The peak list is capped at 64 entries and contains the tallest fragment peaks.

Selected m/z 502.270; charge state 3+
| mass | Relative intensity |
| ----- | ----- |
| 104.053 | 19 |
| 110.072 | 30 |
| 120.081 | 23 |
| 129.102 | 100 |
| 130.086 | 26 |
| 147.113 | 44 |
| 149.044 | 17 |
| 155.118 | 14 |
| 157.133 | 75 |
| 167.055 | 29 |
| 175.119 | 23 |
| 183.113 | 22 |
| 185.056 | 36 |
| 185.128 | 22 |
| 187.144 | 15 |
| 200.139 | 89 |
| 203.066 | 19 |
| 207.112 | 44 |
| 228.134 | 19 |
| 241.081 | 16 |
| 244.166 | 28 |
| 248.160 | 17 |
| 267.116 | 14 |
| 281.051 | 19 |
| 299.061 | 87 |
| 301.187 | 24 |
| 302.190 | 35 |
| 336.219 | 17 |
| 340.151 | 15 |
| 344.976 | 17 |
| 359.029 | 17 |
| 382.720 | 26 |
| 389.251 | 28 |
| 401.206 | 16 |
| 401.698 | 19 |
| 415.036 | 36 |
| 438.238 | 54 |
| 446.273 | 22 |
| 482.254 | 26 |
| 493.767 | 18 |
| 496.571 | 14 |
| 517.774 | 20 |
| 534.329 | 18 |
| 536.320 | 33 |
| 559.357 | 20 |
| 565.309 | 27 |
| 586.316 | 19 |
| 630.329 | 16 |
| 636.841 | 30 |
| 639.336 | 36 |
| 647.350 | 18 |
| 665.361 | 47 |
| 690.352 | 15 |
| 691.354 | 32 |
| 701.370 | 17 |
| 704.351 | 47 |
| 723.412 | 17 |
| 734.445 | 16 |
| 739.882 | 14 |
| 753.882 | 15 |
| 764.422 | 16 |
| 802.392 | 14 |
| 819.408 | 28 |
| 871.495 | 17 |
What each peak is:
y1	147.113
y2	248.160
y5	534.329
y7	734.445
y8	871.495
y11^2	639.336
b2	228.134
y1-H2O	129.102
y1-NH3	130.086
y10-NH3^2	565.309
y11-H2O^2	630.329
a2	200.139
imm(M)	104.053
imm(H)	110.072
imm(F)	120.081
Peptide: NLMQFHTVGTKTK
Probability correct: 99%
Molecular formula: C66H109N19O19S | Explained intensity: 28% | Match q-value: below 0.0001 | Order not fixed by the main ion series: N1-L2, M3-F5, T7-V8, G9-K11

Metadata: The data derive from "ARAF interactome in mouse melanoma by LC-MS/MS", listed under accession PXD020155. Species sampled: Mus musculus. Experimental condition: strain: NRAS-mutated mouse melanoma cells; material: cultured melanoma cells; medium: HAM F-12 with 10% fetal bovine serum; extract: anti-ARAF immunoprecipitation, on-bead tryptic digest. Digestion protease: trypsin. The instrument in this experiment was Q Exactive HF-X; ions were fragmented by HCD.